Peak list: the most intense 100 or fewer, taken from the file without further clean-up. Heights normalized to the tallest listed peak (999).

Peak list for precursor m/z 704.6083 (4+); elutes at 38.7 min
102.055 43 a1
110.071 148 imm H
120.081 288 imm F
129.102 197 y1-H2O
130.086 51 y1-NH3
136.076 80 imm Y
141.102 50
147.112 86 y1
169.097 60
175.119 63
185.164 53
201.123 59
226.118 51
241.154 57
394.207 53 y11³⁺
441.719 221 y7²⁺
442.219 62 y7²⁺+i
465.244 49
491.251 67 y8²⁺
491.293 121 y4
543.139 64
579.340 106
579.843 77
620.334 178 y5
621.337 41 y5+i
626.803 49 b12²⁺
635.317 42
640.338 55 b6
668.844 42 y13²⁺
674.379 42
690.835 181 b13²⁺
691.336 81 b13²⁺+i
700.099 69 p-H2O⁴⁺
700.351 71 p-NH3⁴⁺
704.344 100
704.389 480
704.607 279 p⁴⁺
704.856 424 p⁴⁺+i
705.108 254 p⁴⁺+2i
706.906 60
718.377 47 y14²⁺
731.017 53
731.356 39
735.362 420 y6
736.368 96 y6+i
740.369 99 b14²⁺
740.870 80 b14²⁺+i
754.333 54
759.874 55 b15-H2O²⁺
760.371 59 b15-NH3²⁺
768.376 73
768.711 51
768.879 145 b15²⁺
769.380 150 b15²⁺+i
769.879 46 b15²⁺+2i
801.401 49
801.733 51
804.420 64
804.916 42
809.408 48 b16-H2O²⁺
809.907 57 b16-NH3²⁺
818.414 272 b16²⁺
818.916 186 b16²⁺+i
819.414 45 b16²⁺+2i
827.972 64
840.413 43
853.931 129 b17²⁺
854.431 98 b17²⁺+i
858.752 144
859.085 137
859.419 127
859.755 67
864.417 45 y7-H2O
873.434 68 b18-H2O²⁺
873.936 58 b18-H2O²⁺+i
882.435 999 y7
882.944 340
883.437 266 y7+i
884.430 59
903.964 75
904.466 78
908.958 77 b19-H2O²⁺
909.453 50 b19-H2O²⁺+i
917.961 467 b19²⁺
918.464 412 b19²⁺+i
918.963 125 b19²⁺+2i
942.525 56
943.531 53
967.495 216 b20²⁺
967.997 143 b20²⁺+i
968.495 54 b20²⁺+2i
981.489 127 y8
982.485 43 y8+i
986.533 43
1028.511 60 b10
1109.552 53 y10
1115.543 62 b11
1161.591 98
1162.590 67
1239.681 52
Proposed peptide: EGPSRLPGYASHQVGVAGAVFDESTRK - very strong
Modifications: none
Chemical formula: C122H191N37O40
Precursor error: -0.3 ppm
Explained intensity: 71%
Cleavages seen: 15 of 26
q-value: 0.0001
Protein's organism: Homo sapiens
Precursor neutral mass: 2814.404 Da
Order not fixed by the main ion series: E1-L6, P7-A10, G18-A19, S24-R26

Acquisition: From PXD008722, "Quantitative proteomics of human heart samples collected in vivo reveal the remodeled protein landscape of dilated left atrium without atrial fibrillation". organism=Homo sapiens. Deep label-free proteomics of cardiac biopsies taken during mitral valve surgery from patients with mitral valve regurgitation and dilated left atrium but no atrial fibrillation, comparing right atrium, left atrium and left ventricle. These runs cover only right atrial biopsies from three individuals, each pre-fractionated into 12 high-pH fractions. Recorded for this sample: material: right atrium biopsy; clinical group: mitral valve regurgitation; fraction: 10. Peptides were produced with trypsin as the protease. Fragmentation: HCD; instrument: Q Exactive.